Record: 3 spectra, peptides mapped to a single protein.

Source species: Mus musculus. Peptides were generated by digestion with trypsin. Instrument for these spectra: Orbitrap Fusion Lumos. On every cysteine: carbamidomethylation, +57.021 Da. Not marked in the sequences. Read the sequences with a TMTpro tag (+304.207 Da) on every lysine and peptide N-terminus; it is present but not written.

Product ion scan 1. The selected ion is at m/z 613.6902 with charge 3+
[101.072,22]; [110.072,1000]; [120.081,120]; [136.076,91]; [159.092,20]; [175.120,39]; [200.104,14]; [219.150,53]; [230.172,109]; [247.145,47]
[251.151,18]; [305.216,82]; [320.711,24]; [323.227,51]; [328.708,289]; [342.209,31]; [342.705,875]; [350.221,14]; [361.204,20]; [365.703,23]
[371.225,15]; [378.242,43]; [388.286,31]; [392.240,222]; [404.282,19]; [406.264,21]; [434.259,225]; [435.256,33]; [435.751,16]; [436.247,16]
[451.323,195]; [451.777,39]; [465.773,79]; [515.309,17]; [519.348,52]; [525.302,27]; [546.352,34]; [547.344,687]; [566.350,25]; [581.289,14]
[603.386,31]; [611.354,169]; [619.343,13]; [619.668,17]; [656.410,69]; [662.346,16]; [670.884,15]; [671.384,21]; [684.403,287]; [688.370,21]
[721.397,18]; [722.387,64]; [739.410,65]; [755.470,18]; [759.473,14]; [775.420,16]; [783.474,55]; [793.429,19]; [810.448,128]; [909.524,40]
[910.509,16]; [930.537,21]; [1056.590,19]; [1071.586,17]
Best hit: ELHVFVAQCK 0.99
Matched peaks:
101.072 → Q immonium
110.072 → H immonium
120.081 → F immonium
200.104 → internal AQ
219.150 → internal VF-CO
247.145 → internal VF
251.151 → internal LH
305.216 → tag ion
342.705 → b3++
350.221 → internal LHV
392.240 → b4++
406.264 → a1+
434.259 → b1+
451.323 → y1+
465.773 → b5++
515.309 → b6++
519.348 → a2+
547.344 → b2+
611.354 → y2+
656.410 → a3+
684.403 → b3+
721.397 → y3-H2O+
722.387 → y3-NH3+
739.410 → y3+
783.474 → b4+
793.429 → y4-NH3+
810.448 → y4+
909.524 → y5+
930.537 → b5+
1056.590 → y6+

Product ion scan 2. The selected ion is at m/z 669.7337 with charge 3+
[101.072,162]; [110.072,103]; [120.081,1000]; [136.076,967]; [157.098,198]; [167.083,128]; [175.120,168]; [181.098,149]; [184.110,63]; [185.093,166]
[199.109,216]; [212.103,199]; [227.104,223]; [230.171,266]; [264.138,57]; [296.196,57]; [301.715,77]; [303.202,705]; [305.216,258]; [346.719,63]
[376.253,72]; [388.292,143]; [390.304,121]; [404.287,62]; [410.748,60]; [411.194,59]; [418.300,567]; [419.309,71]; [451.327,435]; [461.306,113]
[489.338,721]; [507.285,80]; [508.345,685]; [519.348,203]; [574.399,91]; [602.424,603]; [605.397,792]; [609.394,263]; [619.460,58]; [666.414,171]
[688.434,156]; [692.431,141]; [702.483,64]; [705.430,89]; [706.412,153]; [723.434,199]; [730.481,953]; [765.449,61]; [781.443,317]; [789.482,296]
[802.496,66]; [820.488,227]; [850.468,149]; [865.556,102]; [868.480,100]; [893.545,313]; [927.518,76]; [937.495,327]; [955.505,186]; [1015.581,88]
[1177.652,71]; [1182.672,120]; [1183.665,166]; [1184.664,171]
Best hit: LALQYVPEPSPGK 0.99
Matched peaks:
101.072 → Q immonium
136.076 → Y immonium
157.098 → internal PS-CO
167.083 → internal PS-H2O
185.093 → internal PS
199.109 → internal PE-CO
227.104 → internal PE
303.202 → y3++
305.216 → tag ion
346.719 → y4++
390.304 → a1+
418.300 → b1+
489.338 → b2+
508.345 → y2+
602.424 → b3+
605.397 → y3+
692.431 → y4+
702.483 → a4+
730.481 → b4+
789.482 → y5+
865.556 → a5+
893.545 → b5+
1015.581 → y7+
Another precursor seems to contribute: LTFDSSFSPNTGK, 3+, precursor 670.37. Ions: b2+ 519.348, y3+ 609.394, b3+ 666.414, y4+ 723.434, b4+ 781.443, y5+ 820.488, b5+ 868.480, b6+ 955.505

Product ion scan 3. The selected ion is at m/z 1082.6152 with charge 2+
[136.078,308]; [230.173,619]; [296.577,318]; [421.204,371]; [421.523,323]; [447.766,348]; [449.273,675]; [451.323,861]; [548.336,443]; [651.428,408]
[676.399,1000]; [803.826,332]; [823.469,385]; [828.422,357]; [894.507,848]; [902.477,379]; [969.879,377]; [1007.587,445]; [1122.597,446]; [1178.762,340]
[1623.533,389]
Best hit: GSVQFALDYVESLK 0.99
Matched peaks:
136.078 → Y immonium
449.273 → b2+
451.323 → y1+
548.336 → b3+
651.428 → y3+
676.399 → b4+
823.469 → b5+
894.507 → b6+
1007.587 → b7+
1122.597 → b8+

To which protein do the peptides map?
Synaptotagmin-like protein 2 (Sytl2, Q99N50).

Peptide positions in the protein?
GSVQFALDYVESLK (646-659), ELHVFVAQCK (660-669), LALQYVPEPSPGK (790-802).

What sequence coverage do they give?
Residues covered: 37; residues in the protein: 950; coverage: 4%.